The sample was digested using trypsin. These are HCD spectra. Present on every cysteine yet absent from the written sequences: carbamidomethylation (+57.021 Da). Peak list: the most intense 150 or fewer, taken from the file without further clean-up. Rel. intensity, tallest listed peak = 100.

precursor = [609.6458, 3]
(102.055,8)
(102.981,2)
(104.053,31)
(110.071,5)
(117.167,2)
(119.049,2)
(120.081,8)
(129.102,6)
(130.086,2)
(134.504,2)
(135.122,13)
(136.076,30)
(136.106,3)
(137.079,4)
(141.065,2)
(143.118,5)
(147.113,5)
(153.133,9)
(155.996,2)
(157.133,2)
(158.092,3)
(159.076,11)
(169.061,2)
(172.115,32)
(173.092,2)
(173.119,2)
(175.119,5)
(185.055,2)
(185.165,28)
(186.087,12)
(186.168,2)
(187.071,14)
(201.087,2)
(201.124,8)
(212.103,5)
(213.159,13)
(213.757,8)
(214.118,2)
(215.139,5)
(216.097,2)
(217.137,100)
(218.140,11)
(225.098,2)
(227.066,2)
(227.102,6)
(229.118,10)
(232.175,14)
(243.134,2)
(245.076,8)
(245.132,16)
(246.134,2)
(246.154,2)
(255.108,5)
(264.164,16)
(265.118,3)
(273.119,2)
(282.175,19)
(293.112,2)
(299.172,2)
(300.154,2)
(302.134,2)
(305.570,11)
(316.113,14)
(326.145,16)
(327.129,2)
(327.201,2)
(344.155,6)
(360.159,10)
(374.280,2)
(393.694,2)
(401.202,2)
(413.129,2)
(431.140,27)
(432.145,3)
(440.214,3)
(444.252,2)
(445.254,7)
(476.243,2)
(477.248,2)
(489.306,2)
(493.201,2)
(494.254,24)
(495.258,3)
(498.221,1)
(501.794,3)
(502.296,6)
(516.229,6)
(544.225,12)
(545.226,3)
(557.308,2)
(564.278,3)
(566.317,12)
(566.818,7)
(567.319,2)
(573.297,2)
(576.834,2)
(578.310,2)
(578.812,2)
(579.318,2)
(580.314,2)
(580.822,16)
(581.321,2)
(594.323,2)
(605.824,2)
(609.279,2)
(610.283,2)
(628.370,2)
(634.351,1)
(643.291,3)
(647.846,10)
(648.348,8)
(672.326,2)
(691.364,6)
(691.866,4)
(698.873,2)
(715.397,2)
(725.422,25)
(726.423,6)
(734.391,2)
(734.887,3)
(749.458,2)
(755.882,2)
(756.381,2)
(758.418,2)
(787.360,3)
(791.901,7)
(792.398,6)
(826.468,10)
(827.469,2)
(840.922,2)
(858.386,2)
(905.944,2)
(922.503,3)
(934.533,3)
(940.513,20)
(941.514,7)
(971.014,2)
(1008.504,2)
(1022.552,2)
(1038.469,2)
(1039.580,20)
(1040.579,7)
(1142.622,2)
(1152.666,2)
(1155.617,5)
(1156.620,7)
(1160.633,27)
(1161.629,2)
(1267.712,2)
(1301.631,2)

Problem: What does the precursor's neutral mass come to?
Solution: M = (m/z − 1.00728) × 3 = 1825.916 Da.

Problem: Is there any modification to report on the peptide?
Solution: Yes; a heavy SILAC label on K12 and a heavy SILAC label on K16.

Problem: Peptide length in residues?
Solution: The peptide has 16 residues.

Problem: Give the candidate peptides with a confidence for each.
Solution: MLDAEDIVNTPK(+6)PDEK(+6)
Estimated confidence: 99%

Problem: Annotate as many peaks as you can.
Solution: {"217.137": "a(2)", "104.053": "imm. M", "431.140": "internal DAED", "725.422": "y(6)", "494.254": "y(4)", "1039.580": "y(9)", "940.513": "y(8)", "282.175": "y(2)", "245.132": "b(2)", "264.164": "y(2)-18", "316.113": "internal DAE", "135.122": "y(1)-18", "218.140": "a(2) isotope", "360.159": "b(3)", "826.468": "y(7)", "153.133": "y(1)", "102.055": "imm. E", "791.901": "y(14)(2+)", "1040.579": "y(9) isotope", "941.514": "y(8) isotope", "792.398": "y(14)(2+) isotope", "726.423": "y(6) isotope", "136.106": "y(1)-17", "432.145": "internal DAED isotope", "495.258": "y(4) isotope", "922.503": "y(8)-18", "734.887": "y(13)(2+) isotope", "573.297": "internal PK(+6)PDE", "1152.666": "y(10)", "327.201": "internal IVN", "300.154": "internal LDA", "444.252": "internal PK(+6)PD", "476.243": "y(4)-18", "576.834": "y(10)(2+)", "1022.552": "y(9)-17", "246.134": "b(2) isotope", "734.391": "y(13)(2+)", "628.370": "y(5)", "827.469": "y(7) isotope", "698.873": "y(12)(2+)", "634.351": "y(11)(2+)"}

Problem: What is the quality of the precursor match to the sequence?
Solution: The theoretical value, m/z 609.6463, yields a relative error of -0.8 ppm.

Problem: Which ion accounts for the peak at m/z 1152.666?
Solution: That's y(10) at m/z 1152.666, in other words the last 10 residues (IVNTPKPDEK), charge 1+.